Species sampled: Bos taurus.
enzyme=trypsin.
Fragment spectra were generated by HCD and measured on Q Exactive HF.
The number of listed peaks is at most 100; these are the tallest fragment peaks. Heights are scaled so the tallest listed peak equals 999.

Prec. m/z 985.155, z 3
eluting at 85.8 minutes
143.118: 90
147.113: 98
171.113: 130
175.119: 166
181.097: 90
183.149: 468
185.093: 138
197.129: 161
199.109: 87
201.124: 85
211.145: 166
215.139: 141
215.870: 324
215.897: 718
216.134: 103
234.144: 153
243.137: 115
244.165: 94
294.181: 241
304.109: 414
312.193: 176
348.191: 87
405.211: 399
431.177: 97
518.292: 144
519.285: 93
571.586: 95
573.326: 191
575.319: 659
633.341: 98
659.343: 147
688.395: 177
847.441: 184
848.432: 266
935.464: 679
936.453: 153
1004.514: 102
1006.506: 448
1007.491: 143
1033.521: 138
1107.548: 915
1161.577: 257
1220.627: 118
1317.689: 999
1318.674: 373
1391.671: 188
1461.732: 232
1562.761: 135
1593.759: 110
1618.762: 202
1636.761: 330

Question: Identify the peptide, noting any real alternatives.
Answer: VPVLDHWWQTETGSPITASC[Carbamidomethyl]IGLGNSK
Match confidence: very strong

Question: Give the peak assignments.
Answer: int IG-CO (143.118), y1 (147.113), int IG (171.113), int PI-CO (183.149), int SP (185.093), b2 (197.129), int PI (211.145), int IT (215.139), y2-H2O (216.134), y2 (234.144), int PIT-H2O (294.181), int PIT (312.193), y3 (348.191), y4 (405.211), y5 (518.292), y6 (575.319), y13(2+) (659.343), y7 (688.395), b7 (847.441), y8 (848.432), y9 (935.464), y10 (1006.506), b8 (1033.521), y11 (1107.548), b9 (1161.577), y12 (1220.627), y13 (1317.689), b11 (1391.671), y15 (1461.732), y16 (1562.761), b14-H2O (1618.762), b14 (1636.761)

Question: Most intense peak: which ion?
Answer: Ion y13 is the peak at m/z 1317.689: the last 13 residues (PITASCIGLGNSK), charge 1+.

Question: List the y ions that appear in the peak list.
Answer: y1, y2, y3, y4, y5, y6, y7, y8, y9, y10, y11, y12, y13, y15 and y16.

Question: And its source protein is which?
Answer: Acyl-CoA synthetase short-chain family member 3, mitochondrial (ACSS3, A7MB45), residues 441 to 467.

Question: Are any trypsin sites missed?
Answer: Zero missed sites.